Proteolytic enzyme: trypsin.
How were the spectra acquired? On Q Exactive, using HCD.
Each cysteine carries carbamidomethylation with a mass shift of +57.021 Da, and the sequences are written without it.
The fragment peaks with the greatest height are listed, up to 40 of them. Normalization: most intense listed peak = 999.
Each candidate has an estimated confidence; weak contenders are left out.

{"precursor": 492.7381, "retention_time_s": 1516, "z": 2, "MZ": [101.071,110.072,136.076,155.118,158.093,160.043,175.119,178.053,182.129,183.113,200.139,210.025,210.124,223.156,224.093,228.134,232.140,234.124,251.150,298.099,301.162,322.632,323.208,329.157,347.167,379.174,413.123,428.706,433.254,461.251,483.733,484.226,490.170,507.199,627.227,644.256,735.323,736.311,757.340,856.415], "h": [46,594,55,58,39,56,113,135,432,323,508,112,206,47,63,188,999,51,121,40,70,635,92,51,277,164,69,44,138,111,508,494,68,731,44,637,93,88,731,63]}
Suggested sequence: QVLHCN(deam)GR
Confidence in the match: near certain, 99%
Chemical formula: C39H65N15O13S; Theoretical neutral mass: 983.4607 Da; Error: +1.0 ppm; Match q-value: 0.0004; Measured neutral mass: 983.462 Da
Interpreted peaks: 175.119: y1, 232.140: y2, 347.167: y3, 507.199: y4, 644.256: y5, 322.632: y5^2, 757.340: y6, 379.174: y6^2, 856.415: y7, 428.706: y7^2, 228.134: b2, 158.093: y1-NH3, 329.157: y3-H2O, 490.170: y4-NH3, 627.227: y5-NH3, 210.124: b2-H2O, 323.208: b3-H2O, 461.251: b4-NH3, 735.323: b6-H2O, 736.311: b6-NH3, 101.071: a1, 200.139: a2, 483.733: p-H2O^2, 484.226: p-NH3^2, 223.156: LH-CO internal, 251.150: LH internal, 298.099: HC internal, 413.123: HCN(deam) internal, 110.072: immonium H